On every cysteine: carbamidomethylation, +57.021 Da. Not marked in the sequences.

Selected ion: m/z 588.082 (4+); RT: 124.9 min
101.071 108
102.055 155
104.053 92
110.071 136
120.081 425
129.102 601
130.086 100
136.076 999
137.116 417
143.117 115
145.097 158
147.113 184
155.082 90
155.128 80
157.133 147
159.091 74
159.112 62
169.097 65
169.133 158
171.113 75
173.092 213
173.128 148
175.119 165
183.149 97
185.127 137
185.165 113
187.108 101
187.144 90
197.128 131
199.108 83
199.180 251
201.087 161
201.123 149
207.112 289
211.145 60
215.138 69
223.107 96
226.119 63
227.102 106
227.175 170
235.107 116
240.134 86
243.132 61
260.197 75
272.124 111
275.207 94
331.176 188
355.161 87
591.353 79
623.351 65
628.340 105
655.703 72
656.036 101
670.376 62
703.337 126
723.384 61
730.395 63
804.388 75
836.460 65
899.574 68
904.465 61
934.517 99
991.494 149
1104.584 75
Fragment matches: 102.055 -> a1, 129.102 -> y1-H2O, 130.086 -> y1-NH3, 147.113 -> y1, 173.092 -> a2, 201.087 -> b2, 272.124 -> b3, 275.207 -> y2, 655.703 -> y18(3+), 656.036 -> y18(3+)+i, 836.460 -> y15(2+), 904.465 -> y7, 934.517 -> y17(2+), 991.494 -> y8, 1104.584 -> y9
Sequence: EAALPPVSPLKAALSEEELEKK 0.90
Molecular formula: C105H177N25O35
Calculated monoisotopic mass: 2348.2839 Da
Source protein: Eukaryotic translation initiation factor 4 gamma 1 (EIF4G1, Q04637)
Residues the ladder does not order: E1-A2, P6-V7, S8-A13, E16-E20

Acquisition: The sample was prepared from Homo sapiens. Digestion: trypsin. Fragmentation by HCD.